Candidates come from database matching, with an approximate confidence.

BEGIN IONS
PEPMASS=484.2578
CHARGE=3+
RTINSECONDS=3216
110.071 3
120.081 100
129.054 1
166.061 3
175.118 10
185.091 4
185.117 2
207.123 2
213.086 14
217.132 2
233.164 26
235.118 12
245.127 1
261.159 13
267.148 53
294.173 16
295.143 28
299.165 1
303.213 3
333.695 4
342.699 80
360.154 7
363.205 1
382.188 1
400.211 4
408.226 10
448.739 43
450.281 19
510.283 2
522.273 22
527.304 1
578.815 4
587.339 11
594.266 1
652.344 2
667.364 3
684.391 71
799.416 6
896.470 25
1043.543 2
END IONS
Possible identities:
1. FFLFPDPHFKR (99%)
Chemical formula: C74H99N17O14
Calculated monoisotopic mass: 1449.7557 Da
Bond coverage: 9 of 10
From protein: tRNA (guanine-N(7)-)-methyltransferase (METTL1, Q9UBP6)
Protein positions: 158-168
Species: Homo sapiens
Neutral mass: 1449.752 Da
What each peak is:
mz,ion
175.118,y1 +R
303.213,y2 +K
450.281,y3 +F
587.339,y4 +H
294.173,y4(2+)
684.391,y5 +P
342.699,y5(2+)
799.416,y6 +D
400.211,y6(2+)
896.470,y7 +P
448.739,y7(2+)
1043.543,y8 +F
522.273,y8(2+)
578.815,y9(2+) +L
295.143,b2 +FF
408.226,b3 +L
652.344,b5 +FP
217.132,y3-17(2+)
667.364,y5-17
267.148,a2
185.091,internal PD-28
207.123,internal PH-28
213.086,internal PD
233.164,internal FL-28
235.118,internal PH
245.127,internal FP
261.159,internal FL
360.154,internal FPD
382.188,internal PHF
510.283,internal PHFK
594.266,internal PDPHF
110.071,imm H
120.081,imm F

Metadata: The sample was obtained from Homo sapiens. Fragmentation type: HCD.